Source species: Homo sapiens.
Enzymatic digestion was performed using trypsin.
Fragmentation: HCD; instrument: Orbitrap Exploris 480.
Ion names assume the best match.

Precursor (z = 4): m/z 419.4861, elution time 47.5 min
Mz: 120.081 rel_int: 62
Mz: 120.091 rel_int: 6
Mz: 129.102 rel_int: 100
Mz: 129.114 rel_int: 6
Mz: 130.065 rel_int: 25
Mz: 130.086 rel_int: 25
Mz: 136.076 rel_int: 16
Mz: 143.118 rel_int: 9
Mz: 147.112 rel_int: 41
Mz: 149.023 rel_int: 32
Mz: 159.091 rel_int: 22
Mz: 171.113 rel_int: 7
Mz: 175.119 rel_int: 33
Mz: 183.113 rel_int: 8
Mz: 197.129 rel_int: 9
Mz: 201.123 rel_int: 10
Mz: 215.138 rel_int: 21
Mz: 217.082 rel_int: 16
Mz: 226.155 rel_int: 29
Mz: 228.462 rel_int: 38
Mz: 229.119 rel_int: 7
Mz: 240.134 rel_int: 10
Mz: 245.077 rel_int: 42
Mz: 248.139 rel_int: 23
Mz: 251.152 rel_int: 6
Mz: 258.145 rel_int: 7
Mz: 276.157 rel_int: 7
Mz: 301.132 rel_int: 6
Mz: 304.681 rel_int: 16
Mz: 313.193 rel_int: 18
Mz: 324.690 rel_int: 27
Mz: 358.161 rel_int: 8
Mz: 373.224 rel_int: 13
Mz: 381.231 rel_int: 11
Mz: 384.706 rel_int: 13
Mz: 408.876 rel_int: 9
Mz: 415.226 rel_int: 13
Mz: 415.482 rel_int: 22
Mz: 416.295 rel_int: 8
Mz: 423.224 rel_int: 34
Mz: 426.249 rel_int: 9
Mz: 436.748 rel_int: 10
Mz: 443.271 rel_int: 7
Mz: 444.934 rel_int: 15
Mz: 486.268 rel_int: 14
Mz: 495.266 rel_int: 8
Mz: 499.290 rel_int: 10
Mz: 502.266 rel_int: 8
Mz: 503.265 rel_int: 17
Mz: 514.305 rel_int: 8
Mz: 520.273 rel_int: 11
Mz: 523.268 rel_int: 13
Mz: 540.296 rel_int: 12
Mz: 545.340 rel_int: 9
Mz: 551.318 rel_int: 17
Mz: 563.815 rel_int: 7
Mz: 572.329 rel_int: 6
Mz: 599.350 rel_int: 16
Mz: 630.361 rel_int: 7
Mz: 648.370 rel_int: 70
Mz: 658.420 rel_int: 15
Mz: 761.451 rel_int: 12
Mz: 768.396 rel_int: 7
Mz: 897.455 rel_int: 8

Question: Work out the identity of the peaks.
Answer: 147.112 y1, 183.113 y3^2, 551.318 y5, 648.370 y6, 324.690 y6^2, 761.451 y7, 381.231 y7^2, 171.113 b2, 129.102 y1-H2O, 130.086 y1-NH3, 201.123 y2-NH3, 630.361 y6-H2O, 143.118 a2, 415.226 prec-NH3^4, 502.266 internal-PVSFA, 120.081 Imm-F, 159.091 Imm-W

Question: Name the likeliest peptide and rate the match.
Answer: IGLLDSEWIPVSFAK - fairly high